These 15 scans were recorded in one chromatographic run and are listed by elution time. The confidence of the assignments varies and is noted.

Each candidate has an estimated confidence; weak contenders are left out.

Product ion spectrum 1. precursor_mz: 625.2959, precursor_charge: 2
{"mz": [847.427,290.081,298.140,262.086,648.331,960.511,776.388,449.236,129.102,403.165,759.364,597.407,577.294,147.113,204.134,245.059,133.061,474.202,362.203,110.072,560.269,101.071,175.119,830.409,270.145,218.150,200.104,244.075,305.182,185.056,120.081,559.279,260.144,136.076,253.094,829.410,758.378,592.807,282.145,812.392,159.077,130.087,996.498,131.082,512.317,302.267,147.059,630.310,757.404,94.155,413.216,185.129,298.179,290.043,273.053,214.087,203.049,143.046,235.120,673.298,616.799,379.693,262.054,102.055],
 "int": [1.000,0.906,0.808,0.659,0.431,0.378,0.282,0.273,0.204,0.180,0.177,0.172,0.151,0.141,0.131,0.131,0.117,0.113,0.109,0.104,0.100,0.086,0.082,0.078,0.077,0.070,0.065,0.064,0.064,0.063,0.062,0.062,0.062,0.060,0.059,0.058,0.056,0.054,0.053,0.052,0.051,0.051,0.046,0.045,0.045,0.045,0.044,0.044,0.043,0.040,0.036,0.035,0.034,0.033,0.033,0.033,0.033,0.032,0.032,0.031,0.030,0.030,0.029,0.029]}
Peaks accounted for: no assignments
Putative peptide: unidentified
Neutral mass: 1248.577 Da

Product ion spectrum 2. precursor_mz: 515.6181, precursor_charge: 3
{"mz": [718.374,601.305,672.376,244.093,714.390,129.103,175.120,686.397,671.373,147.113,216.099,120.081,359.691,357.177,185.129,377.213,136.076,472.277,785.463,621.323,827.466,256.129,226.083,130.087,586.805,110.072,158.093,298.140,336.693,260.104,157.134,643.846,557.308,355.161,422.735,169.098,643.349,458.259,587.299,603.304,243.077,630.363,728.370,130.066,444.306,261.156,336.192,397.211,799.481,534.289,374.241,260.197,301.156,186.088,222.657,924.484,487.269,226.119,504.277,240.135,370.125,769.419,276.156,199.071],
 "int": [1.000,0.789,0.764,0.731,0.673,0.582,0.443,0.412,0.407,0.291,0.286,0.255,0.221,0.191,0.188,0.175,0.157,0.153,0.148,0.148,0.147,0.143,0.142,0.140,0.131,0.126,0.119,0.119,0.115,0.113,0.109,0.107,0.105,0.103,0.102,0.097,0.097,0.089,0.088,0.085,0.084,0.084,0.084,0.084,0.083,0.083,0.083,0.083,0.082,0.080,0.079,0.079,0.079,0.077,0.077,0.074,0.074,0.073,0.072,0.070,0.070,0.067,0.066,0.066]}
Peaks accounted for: 718.374 [y8] | 601.305 [b6] | 714.390 [b7] | 129.103 [y1-H2O] | 686.397 [a7] | 147.113 [y1] | 359.691 [y8 2+] | 621.323 [y7] | 827.466 [b8] | 130.087 [y1-NH3] | 603.304 [y7-H2O] | 799.481 [a8] | 534.289 [y6] | 301.156 [b6 2+] | 487.269 [b5]
Putative peptide: RTASANIIPSSTGAAK, 90%
Mass error: +0.4 ppm | Intensity explained: 40% | Backbone bonds with an ion: 7 of 15 | Species: Ectocarpus siliculosus | Neutral mass: 1543.832 Da

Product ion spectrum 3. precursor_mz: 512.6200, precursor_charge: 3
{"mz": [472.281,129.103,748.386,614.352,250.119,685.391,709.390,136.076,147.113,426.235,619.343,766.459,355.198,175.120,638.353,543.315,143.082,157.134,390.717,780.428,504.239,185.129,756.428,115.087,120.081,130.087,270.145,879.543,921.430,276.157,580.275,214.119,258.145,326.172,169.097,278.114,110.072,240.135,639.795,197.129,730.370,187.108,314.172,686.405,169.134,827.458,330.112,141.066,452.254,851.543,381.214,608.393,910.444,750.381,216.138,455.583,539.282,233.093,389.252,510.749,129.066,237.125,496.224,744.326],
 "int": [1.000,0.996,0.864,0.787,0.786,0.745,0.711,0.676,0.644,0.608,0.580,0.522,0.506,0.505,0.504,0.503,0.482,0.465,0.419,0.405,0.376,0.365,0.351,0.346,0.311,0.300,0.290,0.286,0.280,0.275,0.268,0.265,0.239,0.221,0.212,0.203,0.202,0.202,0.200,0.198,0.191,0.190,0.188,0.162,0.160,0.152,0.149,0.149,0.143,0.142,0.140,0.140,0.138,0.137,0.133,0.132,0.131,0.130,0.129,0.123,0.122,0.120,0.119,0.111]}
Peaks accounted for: 472.281 [y4] | 129.103 [y1-H2O] | 614.352 [y6] | 685.391 [y7] | 709.390 [b7] | 147.113 [y1] | 426.235 [b4] | 355.198 [b3] | 638.353 [b6] | 543.315 [y5] | 143.082 [int(AA)] | 390.717 [b8 2+] | 780.428 [b8] | 756.428 [y8] | 115.087 [int(AA-CO)] | 130.087 [y1-NH3] | 270.145 [b5 2+] | 276.157 [y2] | 214.119 [int(AAA)] | 258.145 [b2] | 326.172 [int(PVE)] | 169.097 [b3-H2O 2+] | 240.135 [b2-H2O] | 197.129 [int(PV)] | 169.134 [int(PV-CO)] | 827.458 [y9] | 452.254 [int(PAP[Oxidation]VA)] | 381.214 [int(PAP[Oxidation]V)] | 539.282 [b5]
Putative peptide: KEPAP[Oxidation]VAAAAAAPVEK, 45%; or KEP[Oxidation]APVAAAAAAPVEK, 25%
Neutral mass: 1534.838 Da

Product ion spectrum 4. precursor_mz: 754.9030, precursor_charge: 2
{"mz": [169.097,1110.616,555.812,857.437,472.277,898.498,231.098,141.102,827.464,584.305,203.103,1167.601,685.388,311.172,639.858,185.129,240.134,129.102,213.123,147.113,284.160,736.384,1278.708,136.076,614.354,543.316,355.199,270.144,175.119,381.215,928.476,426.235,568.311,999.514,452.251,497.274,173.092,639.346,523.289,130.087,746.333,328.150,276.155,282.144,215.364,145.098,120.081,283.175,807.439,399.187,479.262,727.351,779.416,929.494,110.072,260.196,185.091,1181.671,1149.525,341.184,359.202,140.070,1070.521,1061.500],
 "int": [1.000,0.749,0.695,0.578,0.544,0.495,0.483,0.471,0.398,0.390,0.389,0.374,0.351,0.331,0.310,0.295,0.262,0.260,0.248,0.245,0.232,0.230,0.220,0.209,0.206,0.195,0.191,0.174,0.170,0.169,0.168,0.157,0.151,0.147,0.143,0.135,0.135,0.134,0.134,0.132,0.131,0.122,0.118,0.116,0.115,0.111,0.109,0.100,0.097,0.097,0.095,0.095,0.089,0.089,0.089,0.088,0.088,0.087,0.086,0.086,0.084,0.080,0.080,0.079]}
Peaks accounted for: 1110.616 [y12] | 555.812 [y12 2+] | 472.277 [y4] | 898.498 [y10] | 231.098 [b2] | 827.464 [y9] | 203.103 [a2] | 685.388 [y7] | 311.172 [int(AAAP)] | 639.858 [y14 2+] | 240.134 [int(AAP)] | 129.102 [y1-H2O] | 147.113 [y1] | 284.160 [int(AP[Oxidation]V)] | 1278.708 [y14] | 614.354 [y6] | 543.316 [y5] | 355.199 [int(AP[Oxidation]VA)] | 381.215 [int(PAP[Oxidation]V)] | 426.235 [int(P[Oxidation]VAAA)] | 452.251 [int(PAP[Oxidation]VA)] | 497.274 [int(P[Oxidation]VAAAA)] | 523.289 [int(PAP[Oxidation]VAA)] | 130.087 [y1-NH3] | 328.150 [b3] | 276.155 [y2] | 282.144 [int(PAP[Oxidation])] | 399.187 [b4]
Putative peptide: TEPAP[Oxidation]VAAAAAAPVEK, 75%
Neutral mass: 1507.791 Da

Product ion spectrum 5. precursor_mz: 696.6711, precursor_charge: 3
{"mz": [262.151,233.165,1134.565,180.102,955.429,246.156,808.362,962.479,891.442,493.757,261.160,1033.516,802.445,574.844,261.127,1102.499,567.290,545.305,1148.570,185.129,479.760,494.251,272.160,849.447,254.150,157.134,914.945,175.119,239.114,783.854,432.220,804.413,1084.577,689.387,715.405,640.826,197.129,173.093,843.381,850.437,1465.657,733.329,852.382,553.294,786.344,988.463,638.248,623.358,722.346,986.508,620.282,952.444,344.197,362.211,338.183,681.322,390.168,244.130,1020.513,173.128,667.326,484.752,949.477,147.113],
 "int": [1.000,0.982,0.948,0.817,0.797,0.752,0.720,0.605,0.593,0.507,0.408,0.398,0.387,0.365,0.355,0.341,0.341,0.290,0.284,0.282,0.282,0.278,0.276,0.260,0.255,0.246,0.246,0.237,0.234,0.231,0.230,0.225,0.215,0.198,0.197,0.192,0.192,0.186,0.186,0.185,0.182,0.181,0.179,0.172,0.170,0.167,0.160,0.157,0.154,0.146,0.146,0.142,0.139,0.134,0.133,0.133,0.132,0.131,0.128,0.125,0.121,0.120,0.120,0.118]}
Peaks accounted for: 262.151 [y2] | 955.429 [y8] | 808.362 [y7] | 493.757 [b9 2+] | 1102.499 [y9] | 567.290 [b10 2+] | 185.129 [b2] | 272.160 [b3] | 849.447 [b8] | 254.150 [b3-H2O] | 157.134 [a2] | 175.119 [y1] | 783.854 [y13 2+] | 640.826 [b11 2+] | 843.381 [y14-H2O 2+] | 1465.657 [y12] | 733.329 [y12 2+] | 852.382 [y14 2+] | 986.508 [b9] | 620.282 [y10 2+] | 952.444 [y16 2+] | 338.183 [int(SIH)] | 484.752 [b9-H2O 2+]
Putative peptide: LASIHTPEHFFIGC[Propionamide]SDSR, 70%
Neutral mass: 2086.991 Da

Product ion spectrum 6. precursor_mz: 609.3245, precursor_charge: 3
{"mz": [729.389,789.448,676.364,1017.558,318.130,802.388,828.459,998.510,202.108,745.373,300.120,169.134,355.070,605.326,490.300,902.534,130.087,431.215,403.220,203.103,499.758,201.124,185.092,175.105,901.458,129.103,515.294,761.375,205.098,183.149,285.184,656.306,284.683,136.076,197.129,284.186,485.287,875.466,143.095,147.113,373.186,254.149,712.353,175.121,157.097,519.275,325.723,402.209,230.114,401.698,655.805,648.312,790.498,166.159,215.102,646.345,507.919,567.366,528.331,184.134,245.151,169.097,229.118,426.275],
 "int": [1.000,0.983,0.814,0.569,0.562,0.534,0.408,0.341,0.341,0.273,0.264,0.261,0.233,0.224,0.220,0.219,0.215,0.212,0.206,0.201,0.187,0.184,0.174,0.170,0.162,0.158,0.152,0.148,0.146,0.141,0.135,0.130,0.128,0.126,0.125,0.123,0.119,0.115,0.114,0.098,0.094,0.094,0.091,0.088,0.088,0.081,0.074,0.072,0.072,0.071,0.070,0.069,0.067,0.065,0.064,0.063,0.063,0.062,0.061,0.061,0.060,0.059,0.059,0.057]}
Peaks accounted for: 729.389 [b7] | 802.388 [y7] | 828.459 [b8] | 998.510 [y9] | 745.373 [y6] | 499.758 [y9 2+] | 901.458 [y8] | 515.294 [b5] | 373.186 [y6 2+] | 254.149 [int(PVG)] | 175.121 [y1] | 519.275 [y4] | 402.209 [b4] | 401.698 [y7 2+] | 648.312 [y5]
Putative peptide: RTGSIVDVPVGPEC[Propionamide]LGR, 70%
Neutral mass: 1824.952 Da

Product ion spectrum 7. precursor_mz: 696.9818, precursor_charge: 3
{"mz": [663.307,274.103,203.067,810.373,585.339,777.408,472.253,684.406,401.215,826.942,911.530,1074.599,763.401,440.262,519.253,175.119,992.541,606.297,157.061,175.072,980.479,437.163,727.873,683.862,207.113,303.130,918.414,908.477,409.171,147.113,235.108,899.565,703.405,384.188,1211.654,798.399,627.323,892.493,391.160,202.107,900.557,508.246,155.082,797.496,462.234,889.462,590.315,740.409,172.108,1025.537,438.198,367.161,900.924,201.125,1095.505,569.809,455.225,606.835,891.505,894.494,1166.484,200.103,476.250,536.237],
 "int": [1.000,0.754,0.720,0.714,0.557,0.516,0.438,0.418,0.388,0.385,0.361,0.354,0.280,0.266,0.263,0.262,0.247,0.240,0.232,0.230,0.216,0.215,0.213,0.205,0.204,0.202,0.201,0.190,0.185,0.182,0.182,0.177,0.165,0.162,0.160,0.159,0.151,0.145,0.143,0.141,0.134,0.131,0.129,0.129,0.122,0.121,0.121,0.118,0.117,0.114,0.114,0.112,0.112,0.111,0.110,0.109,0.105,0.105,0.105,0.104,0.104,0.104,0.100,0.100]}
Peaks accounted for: 663.307 [y9] | 810.373 [y10] | 519.253 [y7] | 980.479 [y12] | 147.113 [y1] | 384.188 [b4] | 508.246 [b6-H2O] | 462.234 [y6] | 172.108 [a2] | 438.198 [b5-NH3] | 367.161 [b4-NH3] | 1095.505 [y13] | 455.225 [b5] | 1166.484 [b12] | 200.103 [b2]
Putative peptide: QAP[Oxidation]AAASSM[Oxidation]FDGLFGSGGGGGSK, 75%
Neutral mass: 2087.924 Da

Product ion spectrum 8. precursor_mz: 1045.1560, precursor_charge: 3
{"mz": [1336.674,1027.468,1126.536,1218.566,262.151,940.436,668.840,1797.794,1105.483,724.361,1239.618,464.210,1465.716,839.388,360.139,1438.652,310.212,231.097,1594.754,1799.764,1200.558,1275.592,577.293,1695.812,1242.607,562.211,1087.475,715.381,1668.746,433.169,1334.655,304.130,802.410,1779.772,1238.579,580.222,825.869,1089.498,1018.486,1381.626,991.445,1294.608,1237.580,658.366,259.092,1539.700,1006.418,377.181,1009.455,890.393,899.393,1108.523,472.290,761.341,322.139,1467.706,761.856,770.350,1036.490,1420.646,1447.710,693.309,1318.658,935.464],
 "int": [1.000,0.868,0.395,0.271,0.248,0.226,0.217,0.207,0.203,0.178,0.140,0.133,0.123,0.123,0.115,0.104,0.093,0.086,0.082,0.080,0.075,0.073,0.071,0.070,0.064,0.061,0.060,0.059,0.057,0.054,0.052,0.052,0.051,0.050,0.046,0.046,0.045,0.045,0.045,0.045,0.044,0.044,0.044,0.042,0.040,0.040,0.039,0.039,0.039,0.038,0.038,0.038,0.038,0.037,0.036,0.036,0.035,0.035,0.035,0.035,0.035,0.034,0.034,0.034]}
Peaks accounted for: 1336.674 [y12] | 1027.468 [y9] | 1126.536 [y10] | 1218.566 [b12] | 262.151 [y2] | 940.436 [y8] | 668.840 [y12 2+] | 1797.794 [b17] | 1105.483 [b11] | 724.361 [y6] | 1239.618 [y11] | 464.210 [y4] | 1465.716 [y13] | 839.388 [y7] | 360.139 [int(TEE)] | 1438.652 [b14] | 310.212 [int(PLV)] | 231.097 [int(TE)] | 1594.754 [y14] | 1200.558 [b12-H2O] | 1275.592 [b13] | 577.293 [y5] | 1695.812 [y15] | 1087.475 [b11-H2O] | 1668.746 [b16] | 304.130 [int(GYT-H2O)] | 1779.772 [b17-H2O] | 825.869 [b16-H2O 2+] | 259.092 [int(EE)] | 1539.700 [b15] | 1006.418 [b10] | 377.181 [y3] | 1009.455 [y9-H2O] | 890.393 [b17-H2O 2+] | 899.393 [b17 2+] | 1108.523 [y10-H2O] | 761.341 [b15-H2O 2+] | 322.139 [int(GYT)] | 770.350 [b15 2+] | 1420.646 [b14-H2O] | 1447.710 [y13-H2O] | 1318.658 [y12-H2O]
Putative peptide: EASESGPM[Dioxidation]KGVIGYTEEPLVSTDFISDSR, 85%
Mass error: +0.5 ppm | Intensity explained: 85% | Backbone bonds with an ion: 18 of 28 | Species: Ectocarpus siliculosus | Neutral mass: 3132.446 Da

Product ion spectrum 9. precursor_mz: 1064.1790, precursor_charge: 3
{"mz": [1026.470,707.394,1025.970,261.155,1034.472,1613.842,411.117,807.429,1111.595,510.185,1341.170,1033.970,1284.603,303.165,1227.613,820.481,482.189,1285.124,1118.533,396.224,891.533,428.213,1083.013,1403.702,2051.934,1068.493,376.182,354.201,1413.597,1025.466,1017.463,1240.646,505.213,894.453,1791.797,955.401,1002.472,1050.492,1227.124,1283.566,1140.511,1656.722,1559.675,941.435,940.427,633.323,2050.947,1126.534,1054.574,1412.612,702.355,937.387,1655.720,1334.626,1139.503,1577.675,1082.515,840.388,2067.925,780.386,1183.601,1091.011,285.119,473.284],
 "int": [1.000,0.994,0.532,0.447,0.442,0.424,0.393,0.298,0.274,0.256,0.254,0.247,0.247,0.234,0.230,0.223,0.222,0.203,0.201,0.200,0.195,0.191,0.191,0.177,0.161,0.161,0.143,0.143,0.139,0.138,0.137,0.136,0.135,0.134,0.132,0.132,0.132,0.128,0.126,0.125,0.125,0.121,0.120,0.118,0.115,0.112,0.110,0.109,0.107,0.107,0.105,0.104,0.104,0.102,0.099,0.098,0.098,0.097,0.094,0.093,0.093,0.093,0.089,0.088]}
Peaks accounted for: 707.394 [y6] | 1613.842 [y14] | 411.117 [b4] | 807.429 [y14 2+] | 1111.595 [y10] | 510.185 [b5] | 1341.170 [y25 2+] | 1284.603 [y24 2+] | 820.481 [y7] | 482.189 [a5] | 891.533 [y8] | 1403.702 [y12] | 354.201 [y6 2+] | 1240.646 [y11] | 1227.124 [y23 2+] | 1656.722 [b17-H2O] | 1559.675 [b16-H2O] | 1054.574 [y9] | 702.355 [y12 2+] | 1577.675 [b16] | 1183.601 [y22 2+] | 473.284 [y4]
Putative peptide: TTGC[Trioxidation]VLDSGDGVSHTVPIYEGYALPHAINR, 35%
Neutral mass: 3189.515 Da

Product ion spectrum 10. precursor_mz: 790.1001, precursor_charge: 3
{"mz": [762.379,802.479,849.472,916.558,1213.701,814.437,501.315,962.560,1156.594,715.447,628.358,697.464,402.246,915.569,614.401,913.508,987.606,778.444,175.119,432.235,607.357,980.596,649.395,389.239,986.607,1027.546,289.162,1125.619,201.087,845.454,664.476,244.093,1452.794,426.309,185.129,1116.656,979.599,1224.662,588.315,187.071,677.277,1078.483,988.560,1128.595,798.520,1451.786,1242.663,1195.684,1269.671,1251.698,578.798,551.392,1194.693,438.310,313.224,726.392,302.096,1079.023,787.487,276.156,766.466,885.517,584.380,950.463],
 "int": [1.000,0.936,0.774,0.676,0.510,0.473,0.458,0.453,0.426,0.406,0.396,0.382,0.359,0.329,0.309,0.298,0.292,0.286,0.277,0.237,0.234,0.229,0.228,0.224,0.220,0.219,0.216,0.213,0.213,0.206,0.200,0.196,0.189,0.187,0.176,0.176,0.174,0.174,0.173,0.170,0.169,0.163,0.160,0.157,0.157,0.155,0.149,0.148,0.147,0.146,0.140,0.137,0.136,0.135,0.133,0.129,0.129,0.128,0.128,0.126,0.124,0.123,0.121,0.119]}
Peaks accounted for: 849.472 [y7] | 962.560 [y8] | 697.464 [b7] | 778.444 [y6] | 649.395 [y5] | 389.239 [y3] | 1125.619 [y9] | 426.309 [b4] | 1224.662 [b13-H2O] | 798.520 [b8] | 1242.663 [b13] | 1269.671 [y11] | 313.224 [b3] | 276.156 [y2] | 584.380 [b6]
Putative peptide: KAIITGITGQDGSYLAEFLLEK at M+1, 99%
Intensity explained: 23% | Backbone bonds with an ion: 13 of 21 | Neutral mass: 2367.278 Da (M+1 peak)

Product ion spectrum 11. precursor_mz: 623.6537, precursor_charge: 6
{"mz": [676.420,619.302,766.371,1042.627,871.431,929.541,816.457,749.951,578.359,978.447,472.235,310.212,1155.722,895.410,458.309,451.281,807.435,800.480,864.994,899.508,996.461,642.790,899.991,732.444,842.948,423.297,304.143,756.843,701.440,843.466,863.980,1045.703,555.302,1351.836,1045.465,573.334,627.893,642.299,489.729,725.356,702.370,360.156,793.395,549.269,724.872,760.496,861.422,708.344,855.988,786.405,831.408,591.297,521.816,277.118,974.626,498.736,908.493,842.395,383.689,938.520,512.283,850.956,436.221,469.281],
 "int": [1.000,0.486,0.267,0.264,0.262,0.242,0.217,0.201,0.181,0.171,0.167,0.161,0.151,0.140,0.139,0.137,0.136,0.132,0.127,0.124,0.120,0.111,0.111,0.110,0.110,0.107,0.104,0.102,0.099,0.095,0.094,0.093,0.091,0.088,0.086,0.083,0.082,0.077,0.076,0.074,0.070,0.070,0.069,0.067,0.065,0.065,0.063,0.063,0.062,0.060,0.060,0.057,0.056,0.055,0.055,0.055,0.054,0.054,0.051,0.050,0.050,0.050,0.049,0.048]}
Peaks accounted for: 871.431 [y7] | 472.235 [y11 3+] | 807.435 [b14 2+] | 899.508 [b16 2+] | 642.790 [y10-NH3 2+] | 863.980 [b15 2+] | 1045.465 [y8] | 642.299 [y10-H2O 2+] | 512.283 [y4] | 436.221 [y7 2+]
Putative peptide: FKDLGEEHFKGLVLIAFSQYLQQC[Propionamide]PFDEHVK, 40%
Neutral mass: 3735.879 Da

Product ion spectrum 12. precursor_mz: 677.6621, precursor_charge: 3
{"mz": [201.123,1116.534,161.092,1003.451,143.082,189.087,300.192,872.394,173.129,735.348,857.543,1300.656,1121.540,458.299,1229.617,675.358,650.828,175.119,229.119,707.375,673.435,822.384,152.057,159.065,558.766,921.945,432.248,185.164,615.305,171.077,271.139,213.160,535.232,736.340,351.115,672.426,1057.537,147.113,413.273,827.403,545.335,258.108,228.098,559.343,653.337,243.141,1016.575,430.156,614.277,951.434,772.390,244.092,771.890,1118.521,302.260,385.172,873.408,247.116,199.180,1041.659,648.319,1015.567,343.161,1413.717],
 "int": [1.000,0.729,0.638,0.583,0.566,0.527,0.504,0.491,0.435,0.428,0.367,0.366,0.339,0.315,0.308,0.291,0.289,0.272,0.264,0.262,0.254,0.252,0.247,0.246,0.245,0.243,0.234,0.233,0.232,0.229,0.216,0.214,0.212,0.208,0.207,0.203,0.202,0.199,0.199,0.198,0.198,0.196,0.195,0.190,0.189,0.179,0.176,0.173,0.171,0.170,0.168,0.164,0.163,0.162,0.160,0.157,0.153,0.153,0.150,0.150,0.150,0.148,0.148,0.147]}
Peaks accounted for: 143.082 [b2] | 175.119 [y1] | 535.232 [y4] | 614.277 [b13 2+] | 648.319 [y5]
Putative peptide: AAAAAAAADREEERLADC[Propionamide]R, 35%
Neutral mass: 2029.964 Da

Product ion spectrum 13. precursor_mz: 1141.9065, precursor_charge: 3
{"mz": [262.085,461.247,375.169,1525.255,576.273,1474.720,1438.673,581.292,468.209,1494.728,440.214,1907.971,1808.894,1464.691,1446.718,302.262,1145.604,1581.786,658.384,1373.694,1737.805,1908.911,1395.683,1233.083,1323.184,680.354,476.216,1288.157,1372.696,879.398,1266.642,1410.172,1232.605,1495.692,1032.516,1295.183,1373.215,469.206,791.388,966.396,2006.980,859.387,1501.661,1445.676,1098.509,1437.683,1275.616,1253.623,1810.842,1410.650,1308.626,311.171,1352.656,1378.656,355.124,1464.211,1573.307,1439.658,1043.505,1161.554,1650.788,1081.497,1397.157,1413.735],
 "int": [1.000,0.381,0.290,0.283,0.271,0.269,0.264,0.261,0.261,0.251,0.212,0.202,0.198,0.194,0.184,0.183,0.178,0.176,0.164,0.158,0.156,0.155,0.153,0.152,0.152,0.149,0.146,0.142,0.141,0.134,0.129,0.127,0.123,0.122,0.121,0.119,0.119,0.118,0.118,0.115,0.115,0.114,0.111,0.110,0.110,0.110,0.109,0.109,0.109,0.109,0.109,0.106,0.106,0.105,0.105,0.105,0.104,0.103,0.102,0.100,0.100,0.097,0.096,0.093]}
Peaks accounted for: 262.085 [b2] | 461.247 [y4] | 375.169 [b3] | 1525.255 [y31 2+] | 576.273 [y5] | 581.292 [y11 2+] | 1494.728 [y14] | 1907.971 [y19] | 1808.894 [y18] | 1145.604 [y23 2+] | 1581.786 [y32 2+] | 476.216 [b4] | 1288.157 [y26 2+] | 791.388 [y7] | 2006.980 [y20] | 1437.683 [y13] | 311.171 [b3-CH4SO] | 1573.307 [y32-NH3 2+] | 1650.788 [y16]
Putative peptide: NM[Oxidation]ITGTSQADVAVLVVASGVGEFEAGISKN[Deamidated]GQTR, 90%
Mass error: -0.3 ppm | Intensity explained: 42% | Backbone bonds with an ion: 15 of 33 | Species: Ectocarpus siliculosus | Neutral mass: 3422.698 Da

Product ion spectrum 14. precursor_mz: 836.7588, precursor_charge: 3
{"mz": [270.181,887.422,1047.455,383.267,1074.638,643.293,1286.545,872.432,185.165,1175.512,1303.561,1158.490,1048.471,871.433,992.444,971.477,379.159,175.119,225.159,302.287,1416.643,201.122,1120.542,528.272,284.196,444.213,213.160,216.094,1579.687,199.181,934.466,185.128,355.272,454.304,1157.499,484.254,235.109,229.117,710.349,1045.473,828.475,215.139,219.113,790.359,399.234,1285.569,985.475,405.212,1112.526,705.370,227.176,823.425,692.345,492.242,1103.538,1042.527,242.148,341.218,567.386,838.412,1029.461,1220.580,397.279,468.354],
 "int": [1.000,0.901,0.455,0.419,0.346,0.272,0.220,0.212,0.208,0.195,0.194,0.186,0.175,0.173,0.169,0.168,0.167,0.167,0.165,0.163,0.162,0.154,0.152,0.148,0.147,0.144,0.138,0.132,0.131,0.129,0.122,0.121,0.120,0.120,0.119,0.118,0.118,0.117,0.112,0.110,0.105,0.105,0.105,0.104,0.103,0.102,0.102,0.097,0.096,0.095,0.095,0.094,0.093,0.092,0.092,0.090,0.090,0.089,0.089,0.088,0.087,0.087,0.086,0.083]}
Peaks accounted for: 270.181 [b3] | 887.422 [y7] | 1047.455 [y8] | 383.267 [b4] | 643.293 [y5] | 1286.545 [y10-NH3] | 185.165 [int(LV-CO)] | 1175.512 [y9] | 1303.561 [y10] | 1158.490 [y9-NH3] | 379.159 [int(SQY)] | 1416.643 [y11] | 528.272 [y4] | 444.213 [y7 2+] | 213.160 [int(LV)] | 199.181 [int(LI-CO)] | 185.128 [int(IA)] | 355.272 [a4] | 1157.499 [y9-H2O] | 235.109 [int(FS)] | 219.113 [int(AF)] | 790.359 [y6] | 399.234 [y3] | 1285.569 [y10-H2O] | 405.212 [int(QYL)] | 227.176 [int(LI)] | 492.242 [int(SQYL)] | 242.148 [int(LQ)] | 567.386 [b6] | 1029.461 [y8-H2O] | 397.279 [int(VLIA)]
Putative peptide: GLVLIAFSQYLQQC[Carbamidomethyl]PFDEH[Oxidation]VK, 45%
Neutral mass: 2507.255 Da

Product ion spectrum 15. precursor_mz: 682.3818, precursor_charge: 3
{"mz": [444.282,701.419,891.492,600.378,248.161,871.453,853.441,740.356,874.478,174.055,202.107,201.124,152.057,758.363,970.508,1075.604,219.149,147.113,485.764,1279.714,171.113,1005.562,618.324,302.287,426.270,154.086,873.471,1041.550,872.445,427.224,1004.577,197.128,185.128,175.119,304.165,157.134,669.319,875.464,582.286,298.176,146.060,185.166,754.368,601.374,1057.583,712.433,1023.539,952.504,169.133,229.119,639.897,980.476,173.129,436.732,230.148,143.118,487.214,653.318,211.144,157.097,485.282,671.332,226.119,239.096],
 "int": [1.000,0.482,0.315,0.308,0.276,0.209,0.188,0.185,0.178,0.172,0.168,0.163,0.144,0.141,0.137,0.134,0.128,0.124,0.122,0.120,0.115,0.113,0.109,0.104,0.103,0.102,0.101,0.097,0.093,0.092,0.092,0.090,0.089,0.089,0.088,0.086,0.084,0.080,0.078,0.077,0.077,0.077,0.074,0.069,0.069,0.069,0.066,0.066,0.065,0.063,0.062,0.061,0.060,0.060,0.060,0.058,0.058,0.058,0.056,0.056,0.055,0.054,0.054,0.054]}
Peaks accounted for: 444.282 [y4] | 701.419 [y7] | 891.492 [y8] | 600.378 [y6] | 248.161 [y2] | 871.453 [b9] | 853.441 [b9-H2O] | 740.356 [b8-H2O] | 874.478 [y8-NH3] | 201.124 [int(SI)] | 758.363 [b8] | 970.508 [b10] | 1075.604 [y10] | 147.113 [y1] | 171.113 [int(VA)] | 426.270 [y4-H2O] | 873.471 [y8-H2O] | 1041.550 [b11] | 1004.577 [y9] | 197.128 [int(VP)] | 185.128 [int(IA)] | 304.165 [int(LW[Trp->Kynurenin])] | 157.134 [int(IA-CO)] | 582.286 [b6-H2O] | 298.176 [int(PVT)] | 1023.539 [b11-H2O] | 952.504 [b10-H2O] | 169.133 [int(VP-CO)] | 229.119 [int(DI)] | 173.129 [int(SI-CO)] | 230.148 [y2-H2O] | 143.118 [int(VA-CO)] | 487.214 [b5] | 653.318 [b7-H2O] | 157.097 [b2] | 671.332 [b7] | 226.119 [b3-H2O]
Putative peptide: VGSQDIASIVALW[Trp->Kynurenin]TGVPVTK, 90%
Mass error: +1.5 ppm | Intensity explained: 69% | Backbone bonds with an ion: 13 of 19 | Species: Ectocarpus siliculosus | Neutral mass: 2044.124 Da

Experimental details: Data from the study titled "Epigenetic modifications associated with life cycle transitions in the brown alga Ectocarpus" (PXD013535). The biological source of the sample is Ectocarpus siliculosus. Sample conditions: strain: Ec32; material: histones from isolated nuclei; extract: acid-extracted histones, SDS-PAGE gel band, protease digest. enzyme=trypsin. Mass spectrometer Q Exactive HF-X, fragmentation HCD.